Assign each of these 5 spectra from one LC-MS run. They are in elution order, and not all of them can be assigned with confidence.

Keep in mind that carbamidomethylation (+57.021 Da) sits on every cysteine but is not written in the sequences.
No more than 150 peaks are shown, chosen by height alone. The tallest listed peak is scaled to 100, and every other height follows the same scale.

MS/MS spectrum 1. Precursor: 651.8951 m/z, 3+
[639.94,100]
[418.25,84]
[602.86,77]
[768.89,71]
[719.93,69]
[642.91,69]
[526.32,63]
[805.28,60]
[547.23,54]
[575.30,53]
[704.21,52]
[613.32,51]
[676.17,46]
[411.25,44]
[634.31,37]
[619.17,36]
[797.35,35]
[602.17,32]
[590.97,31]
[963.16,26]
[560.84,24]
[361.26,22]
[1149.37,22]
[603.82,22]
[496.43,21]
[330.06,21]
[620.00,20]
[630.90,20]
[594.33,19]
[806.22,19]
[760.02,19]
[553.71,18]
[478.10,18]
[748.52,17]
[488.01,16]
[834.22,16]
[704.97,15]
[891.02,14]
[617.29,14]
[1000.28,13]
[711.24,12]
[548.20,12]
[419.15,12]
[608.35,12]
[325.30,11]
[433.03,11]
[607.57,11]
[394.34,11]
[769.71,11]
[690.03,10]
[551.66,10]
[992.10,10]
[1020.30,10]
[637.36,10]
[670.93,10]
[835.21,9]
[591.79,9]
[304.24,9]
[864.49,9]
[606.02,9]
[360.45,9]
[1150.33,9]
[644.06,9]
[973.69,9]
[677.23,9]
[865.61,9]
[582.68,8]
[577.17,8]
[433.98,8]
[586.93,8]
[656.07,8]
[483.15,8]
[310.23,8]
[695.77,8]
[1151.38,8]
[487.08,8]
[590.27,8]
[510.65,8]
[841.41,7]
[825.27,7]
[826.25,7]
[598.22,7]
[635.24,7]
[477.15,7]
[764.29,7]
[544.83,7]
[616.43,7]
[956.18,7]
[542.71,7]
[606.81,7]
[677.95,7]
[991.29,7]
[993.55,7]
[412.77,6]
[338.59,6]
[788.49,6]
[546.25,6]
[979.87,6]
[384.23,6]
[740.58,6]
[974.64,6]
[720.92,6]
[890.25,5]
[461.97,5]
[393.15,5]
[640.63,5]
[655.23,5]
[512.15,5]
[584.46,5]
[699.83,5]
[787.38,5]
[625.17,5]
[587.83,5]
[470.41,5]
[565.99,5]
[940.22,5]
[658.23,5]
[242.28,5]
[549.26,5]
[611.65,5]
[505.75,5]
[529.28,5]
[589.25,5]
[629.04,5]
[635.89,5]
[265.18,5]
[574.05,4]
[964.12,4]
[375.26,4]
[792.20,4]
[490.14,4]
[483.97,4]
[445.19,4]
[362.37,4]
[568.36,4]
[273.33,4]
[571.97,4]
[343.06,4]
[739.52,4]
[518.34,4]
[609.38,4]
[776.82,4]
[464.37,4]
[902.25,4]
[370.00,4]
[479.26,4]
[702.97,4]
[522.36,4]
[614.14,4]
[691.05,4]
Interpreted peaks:
304.24  y2+
361.26  y3+
362.37  y3+ isotope
418.25  y4+
419.15  y4+ isotope
496.43  y9++
526.32  b10-H3PO4++
547.23  y5+
548.20  y5+ isotope
560.84  y10++
575.30  b10++
577.17  b5+
590.97  b11-H3PO4++
619.17  precursor-H3PO4+++
639.94  b11++
655.23  b12-H3PO4++
676.17  y6+
677.23  y6+ isotope
704.21  b12++
719.93  b13-H3PO4++
748.52  b14-H3PO4++
768.89  b13++
776.82  b15-H3PO4++
797.35  b14++
805.28  y7+
806.22  y7+ isotope
834.22  b7+
835.21  b7+ isotope
841.41  b16-H3PO4++
864.49  y16-H3PO4++
963.16  b8+
964.12  b8+ isotope
991.29  y9+
1020.30  b9+
1149.37  b10+
1150.33  b10+ isotope
Call: KGS[Phospho]GS[Phospho]EQEGEEEEGGER
Conf.: almost certain
Monoisotopic mass: 1952.6674 Da
Precursor error: -2.0 ppm
Explained intensity: 47%

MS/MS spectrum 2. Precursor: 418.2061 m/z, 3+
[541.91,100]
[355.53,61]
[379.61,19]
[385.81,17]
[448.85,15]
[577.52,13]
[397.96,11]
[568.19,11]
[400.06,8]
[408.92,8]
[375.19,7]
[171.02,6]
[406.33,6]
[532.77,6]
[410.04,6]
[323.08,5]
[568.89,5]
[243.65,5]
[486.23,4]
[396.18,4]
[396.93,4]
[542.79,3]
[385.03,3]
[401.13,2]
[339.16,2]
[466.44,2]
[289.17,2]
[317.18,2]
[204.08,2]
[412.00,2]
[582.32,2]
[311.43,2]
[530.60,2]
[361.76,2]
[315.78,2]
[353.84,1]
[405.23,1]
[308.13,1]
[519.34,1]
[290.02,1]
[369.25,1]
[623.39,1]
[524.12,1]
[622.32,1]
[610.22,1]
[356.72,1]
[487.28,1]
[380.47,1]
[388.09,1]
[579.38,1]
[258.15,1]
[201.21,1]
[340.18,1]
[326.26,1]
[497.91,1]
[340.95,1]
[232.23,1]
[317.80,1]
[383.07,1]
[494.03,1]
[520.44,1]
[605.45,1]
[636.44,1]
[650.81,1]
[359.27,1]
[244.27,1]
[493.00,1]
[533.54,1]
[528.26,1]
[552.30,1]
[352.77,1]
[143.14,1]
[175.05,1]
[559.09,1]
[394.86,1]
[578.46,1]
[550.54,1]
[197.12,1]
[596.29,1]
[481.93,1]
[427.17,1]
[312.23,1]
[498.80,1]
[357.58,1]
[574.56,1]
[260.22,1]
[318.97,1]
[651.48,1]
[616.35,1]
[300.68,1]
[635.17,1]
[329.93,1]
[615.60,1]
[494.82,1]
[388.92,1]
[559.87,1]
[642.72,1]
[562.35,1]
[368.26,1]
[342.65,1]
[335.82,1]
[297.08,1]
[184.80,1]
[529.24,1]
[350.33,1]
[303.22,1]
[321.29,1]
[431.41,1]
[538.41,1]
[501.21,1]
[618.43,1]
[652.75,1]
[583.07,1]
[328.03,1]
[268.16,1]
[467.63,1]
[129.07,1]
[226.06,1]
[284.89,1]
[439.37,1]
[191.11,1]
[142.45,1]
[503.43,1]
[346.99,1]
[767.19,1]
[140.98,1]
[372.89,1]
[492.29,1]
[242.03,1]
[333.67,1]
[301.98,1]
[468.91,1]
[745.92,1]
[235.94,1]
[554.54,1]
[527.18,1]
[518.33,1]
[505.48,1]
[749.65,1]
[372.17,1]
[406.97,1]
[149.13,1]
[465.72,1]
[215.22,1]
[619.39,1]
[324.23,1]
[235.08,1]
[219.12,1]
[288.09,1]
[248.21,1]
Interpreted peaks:
171.02  b2+
243.65  y4++
339.16  b4-H2O+
375.19  b7-H2O++
379.61  y10-H2O+++ or y10-NH3+++
385.81  precursor-H3PO4+++
396.18  y6-H2O++
400.06  y7-H3PO4++
448.85  y7++
486.23  y4+
487.28  y4+ isotope
532.77  y9-H2O++
541.91  y9++
568.19  y10-H2O++
577.52  y10++
Call: VASVSRS[Phospho]PVDR
Conf.: highly likely
Not ruled out: VASVS[Phospho]RSPVDR [less likely]
Too few site-determining ions to place the modification firmly.
Monoisotopic mass: 1251.5973 Da
Precursor error: -0.6 ppm
Explained intensity: 51%

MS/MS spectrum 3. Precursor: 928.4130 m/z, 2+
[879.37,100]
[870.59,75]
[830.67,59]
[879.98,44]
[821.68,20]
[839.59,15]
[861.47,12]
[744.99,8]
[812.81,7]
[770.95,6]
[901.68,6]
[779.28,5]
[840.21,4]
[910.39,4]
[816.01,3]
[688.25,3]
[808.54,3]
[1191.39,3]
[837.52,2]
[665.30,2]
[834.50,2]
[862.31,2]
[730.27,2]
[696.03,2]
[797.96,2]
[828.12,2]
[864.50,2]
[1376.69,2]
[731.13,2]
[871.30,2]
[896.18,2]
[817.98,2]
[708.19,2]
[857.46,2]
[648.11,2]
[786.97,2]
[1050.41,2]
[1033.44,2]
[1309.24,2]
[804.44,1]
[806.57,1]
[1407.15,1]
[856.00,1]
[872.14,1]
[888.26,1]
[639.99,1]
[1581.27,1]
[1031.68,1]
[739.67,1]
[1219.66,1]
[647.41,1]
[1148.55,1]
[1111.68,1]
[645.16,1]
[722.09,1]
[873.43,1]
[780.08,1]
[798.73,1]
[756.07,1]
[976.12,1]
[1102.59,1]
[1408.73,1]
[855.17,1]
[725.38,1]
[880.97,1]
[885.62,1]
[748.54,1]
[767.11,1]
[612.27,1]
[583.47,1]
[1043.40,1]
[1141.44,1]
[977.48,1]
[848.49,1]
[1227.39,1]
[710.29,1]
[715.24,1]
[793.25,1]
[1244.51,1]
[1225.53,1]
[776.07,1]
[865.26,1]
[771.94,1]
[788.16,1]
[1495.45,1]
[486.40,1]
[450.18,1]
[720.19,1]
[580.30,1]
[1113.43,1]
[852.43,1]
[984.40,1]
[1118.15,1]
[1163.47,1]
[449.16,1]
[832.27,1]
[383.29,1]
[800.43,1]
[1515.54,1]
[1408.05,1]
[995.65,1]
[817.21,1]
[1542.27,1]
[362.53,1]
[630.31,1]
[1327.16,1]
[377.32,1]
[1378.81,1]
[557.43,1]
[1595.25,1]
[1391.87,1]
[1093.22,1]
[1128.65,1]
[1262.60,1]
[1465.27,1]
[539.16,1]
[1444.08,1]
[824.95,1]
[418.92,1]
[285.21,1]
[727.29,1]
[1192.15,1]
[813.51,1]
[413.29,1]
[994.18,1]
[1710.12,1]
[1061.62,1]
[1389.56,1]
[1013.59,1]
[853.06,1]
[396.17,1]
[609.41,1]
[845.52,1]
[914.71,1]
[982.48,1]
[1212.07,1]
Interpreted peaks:
665.30  y6+
688.25  y12++
696.03  y13-H3PO4++
744.99  y13++
779.28  y14-H3PO4++
879.37  precursor-H3PO4++
1191.39  b10+
Call: LSS[Phospho]LRASTS[Phospho]KSESSQK
Conf.: less likely
Not ruled out: LSS[Phospho]LRASTSKS[Phospho]ESSQK [less likely]; LSS[Phospho]LRASTSKSESS[Phospho]QK [less likely]; LSS[Phospho]LRASTSKSES[Phospho]SQK [less likely]
Too few site-determining ions to place the modification firmly.

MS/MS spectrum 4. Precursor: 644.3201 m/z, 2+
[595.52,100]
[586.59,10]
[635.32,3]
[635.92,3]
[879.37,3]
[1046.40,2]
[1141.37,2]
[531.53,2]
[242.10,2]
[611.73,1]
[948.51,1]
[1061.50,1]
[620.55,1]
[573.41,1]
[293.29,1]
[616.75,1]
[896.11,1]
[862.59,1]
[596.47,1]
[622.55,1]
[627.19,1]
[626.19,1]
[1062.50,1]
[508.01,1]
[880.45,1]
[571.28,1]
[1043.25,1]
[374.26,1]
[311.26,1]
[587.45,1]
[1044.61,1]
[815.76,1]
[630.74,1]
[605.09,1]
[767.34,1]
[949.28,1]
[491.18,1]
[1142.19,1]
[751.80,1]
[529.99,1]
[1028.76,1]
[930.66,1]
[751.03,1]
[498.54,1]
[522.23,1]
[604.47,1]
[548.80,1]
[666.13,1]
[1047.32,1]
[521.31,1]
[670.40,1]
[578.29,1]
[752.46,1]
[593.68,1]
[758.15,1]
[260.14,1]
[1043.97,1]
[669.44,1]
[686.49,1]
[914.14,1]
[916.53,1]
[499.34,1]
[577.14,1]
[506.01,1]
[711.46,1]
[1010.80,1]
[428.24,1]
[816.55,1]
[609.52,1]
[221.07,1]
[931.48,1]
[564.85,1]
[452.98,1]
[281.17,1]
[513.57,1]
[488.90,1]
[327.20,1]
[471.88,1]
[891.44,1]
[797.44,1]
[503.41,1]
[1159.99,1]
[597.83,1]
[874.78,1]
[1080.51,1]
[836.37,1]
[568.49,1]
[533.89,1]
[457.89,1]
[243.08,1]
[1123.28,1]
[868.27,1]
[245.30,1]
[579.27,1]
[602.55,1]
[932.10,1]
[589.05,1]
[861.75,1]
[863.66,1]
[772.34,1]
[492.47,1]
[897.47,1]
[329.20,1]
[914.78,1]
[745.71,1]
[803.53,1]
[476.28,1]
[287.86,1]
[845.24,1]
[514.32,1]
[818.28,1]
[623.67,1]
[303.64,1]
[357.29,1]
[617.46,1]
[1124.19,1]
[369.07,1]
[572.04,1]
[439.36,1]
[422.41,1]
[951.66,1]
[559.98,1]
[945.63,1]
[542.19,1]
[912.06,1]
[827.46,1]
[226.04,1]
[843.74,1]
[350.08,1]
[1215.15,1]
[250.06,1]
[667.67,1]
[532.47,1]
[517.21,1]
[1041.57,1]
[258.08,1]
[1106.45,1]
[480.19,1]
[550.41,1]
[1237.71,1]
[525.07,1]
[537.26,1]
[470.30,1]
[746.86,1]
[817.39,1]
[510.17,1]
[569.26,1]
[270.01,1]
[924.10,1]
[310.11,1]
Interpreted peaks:
595.52  precursor-H3PO4++
635.32  precursor-H2O++
635.92  precursor-NH3++
879.37  y7+
880.45  y7+ isotope
Call: KLS[Phospho]QETFNIK
Conf.: highly likely
Not ruled out: KLSQET[Phospho]FNIK [less likely]
Too few site-determining ions to place the modification firmly.
Monoisotopic mass: 1286.6272 Da
Precursor error: -1.2 ppm
Explained intensity: 61%

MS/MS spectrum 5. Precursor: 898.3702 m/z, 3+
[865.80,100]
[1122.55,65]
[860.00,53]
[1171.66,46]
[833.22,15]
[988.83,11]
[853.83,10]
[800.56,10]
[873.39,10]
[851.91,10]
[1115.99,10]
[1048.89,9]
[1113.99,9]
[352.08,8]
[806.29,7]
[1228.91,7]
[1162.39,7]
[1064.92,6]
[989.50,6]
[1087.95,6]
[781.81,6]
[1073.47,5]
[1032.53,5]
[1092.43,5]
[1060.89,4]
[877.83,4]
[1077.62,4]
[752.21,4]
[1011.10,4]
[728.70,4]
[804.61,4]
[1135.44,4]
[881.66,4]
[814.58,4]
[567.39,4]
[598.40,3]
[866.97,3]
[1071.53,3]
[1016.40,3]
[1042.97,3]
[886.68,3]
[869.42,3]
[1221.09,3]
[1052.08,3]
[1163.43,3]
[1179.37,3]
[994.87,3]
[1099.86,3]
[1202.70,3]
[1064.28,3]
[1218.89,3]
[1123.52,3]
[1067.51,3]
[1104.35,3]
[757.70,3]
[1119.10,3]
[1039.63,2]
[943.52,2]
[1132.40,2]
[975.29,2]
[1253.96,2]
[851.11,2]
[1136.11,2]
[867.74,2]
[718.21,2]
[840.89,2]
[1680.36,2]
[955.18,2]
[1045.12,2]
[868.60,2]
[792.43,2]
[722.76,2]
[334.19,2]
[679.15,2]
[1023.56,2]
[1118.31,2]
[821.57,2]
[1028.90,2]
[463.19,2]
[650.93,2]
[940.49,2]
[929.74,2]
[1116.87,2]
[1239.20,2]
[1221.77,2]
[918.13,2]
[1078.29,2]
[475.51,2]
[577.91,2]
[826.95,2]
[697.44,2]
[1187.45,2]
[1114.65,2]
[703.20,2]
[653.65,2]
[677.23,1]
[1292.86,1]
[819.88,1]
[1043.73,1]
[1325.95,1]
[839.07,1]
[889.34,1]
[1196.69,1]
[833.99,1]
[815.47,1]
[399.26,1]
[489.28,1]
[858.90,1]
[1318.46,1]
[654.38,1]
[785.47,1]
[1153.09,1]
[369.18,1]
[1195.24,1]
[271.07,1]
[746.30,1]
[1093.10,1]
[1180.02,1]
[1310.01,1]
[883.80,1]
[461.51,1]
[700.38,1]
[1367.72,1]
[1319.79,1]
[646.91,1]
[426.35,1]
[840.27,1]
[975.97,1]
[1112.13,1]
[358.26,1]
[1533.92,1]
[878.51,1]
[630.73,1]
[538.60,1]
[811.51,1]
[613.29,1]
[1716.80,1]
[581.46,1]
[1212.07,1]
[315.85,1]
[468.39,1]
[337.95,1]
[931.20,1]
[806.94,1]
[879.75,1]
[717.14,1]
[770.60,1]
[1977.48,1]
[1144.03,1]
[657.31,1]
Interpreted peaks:
352.08  b3+
806.29  y14++
840.89  y15-H3PO4++
860.00  y22+++
865.80  precursor-H3PO4+++
988.83  y17++
1039.63  y18++
1060.89  b19++
1064.28  b9-H2O+
1113.99  y19-H2O++
1122.55  y20-H3PO4++ or y19++
1171.66  y20++
1179.37  b10+
1221.09  y21++
Call: DHVPS[Phospho]TPTS[Phospho]PFGDSMESSTELRR
Conf.: about even
Not ruled out: DHVPST[Phospho]PTS[Phospho]PFGDSMESSTELRR [about even]
Too few site-determining ions to place the modification firmly.

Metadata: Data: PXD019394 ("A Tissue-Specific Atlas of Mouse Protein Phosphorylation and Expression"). The sample is from Mus musculus. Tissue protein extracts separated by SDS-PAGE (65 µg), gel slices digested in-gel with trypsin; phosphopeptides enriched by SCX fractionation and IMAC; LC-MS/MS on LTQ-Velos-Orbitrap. Sample conditions: run type: fraction series; material: testis; extract: phosphopeptides, SCX-IMAC enrichment; fraction: 9. The protein sample was treated with trypsin for digestion. Fragmentation technique: CID. Fragment masses are of low resolution, good to about 0.5 m/z.